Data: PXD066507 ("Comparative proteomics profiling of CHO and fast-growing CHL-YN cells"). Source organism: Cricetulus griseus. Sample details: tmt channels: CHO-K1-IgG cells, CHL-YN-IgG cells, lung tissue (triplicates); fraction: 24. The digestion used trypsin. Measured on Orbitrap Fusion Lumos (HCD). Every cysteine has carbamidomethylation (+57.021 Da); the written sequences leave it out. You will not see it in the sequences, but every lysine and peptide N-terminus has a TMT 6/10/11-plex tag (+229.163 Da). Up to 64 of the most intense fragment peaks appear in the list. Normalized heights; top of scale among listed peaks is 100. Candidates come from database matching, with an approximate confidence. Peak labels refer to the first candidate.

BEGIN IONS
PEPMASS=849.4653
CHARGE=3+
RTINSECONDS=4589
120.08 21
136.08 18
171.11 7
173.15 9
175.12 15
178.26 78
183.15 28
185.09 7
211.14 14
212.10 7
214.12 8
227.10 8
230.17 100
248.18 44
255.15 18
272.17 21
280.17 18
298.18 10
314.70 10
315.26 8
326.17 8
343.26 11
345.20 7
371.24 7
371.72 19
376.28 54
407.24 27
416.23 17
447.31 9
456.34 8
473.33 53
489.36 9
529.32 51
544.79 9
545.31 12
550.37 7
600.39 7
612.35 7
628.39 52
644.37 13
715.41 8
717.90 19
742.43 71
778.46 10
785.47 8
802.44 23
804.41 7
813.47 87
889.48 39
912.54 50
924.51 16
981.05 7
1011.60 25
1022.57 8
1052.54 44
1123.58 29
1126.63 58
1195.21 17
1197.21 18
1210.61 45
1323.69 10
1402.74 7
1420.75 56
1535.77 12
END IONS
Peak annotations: y1 = 175.12, y2 = 272.17, y3 = 371.24, y5 = 545.31, y6 = 644.37, y7 = 715.41, y8 = 802.44, y9 = 889.48, y10 = 1052.54, y11 = 1123.58, y12 = 1210.61, y13 = 1323.69, y14 = 1420.75, y15 = 1535.77, b1 = 345.20, b2 = 416.23, b3 = 529.32, b4 = 628.39, b5 = 742.43, b6 = 813.47, b7 = 912.54, b8 = 1011.60, b9 = 1126.63, y2-NH3 = 255.15, y14-H2O = 1402.74, a4 = 600.39, a6 = 785.47, internal-AV = 171.11, internal-PL-CO = 183.15, internal-PL = 211.14, internal-VN = 214.12, internal-PLS-H2O = 280.17, internal-PLS = 298.18, internal-DPL = 326.17, Y immonium = 136.08, cleaved tag = 230.17
Proposed peptide: DALVNAVVDPLSAYSSAVSSVPR
Assignment confidence: 0.99
Alternatives: none in contention
PTMs: only the fixed ones; Monoisotopic mass: 2545.3591 Da; Mass error: +5.9 ppm; Intensity explained: 66%; Observed mass: 2545.374 Da